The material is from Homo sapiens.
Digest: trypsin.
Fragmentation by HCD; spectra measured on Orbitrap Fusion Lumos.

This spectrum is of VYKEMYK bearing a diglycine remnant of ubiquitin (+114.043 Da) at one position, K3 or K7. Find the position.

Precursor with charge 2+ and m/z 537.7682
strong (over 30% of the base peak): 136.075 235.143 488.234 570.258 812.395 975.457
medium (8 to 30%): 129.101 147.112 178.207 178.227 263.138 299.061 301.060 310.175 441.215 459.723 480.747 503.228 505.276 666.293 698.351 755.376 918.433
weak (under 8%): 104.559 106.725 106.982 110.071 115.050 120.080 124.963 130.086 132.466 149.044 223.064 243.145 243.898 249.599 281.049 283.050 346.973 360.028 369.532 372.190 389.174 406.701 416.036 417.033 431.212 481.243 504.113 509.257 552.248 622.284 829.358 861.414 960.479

The answer is K3, corresponding to VYK(gg)EMYK. K3 accounts for y1 at 147.112, y2 at 310.175 and y4 at 570.258, which K7 cannot do.

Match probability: 0.99
Assignments: 129.101 [y1-H2O] | 130.086 [y1-NH3] | 136.075 [immonium Y] | 147.112 [y1] | 235.143 [a2] | 263.138 [b2] | 310.175 [y2] | 372.190 [int. K(gg)E] | 406.701 [y5^2] | 441.215 [y3] | 488.234 [y6^2] | 503.228 [int. K(gg)EM] | 505.276 [b3] | 552.248 [y4-H2O] | 570.258 [y4] | 666.293 [int. YK(gg)EM] | 812.395 [y5] | 975.457 [y6]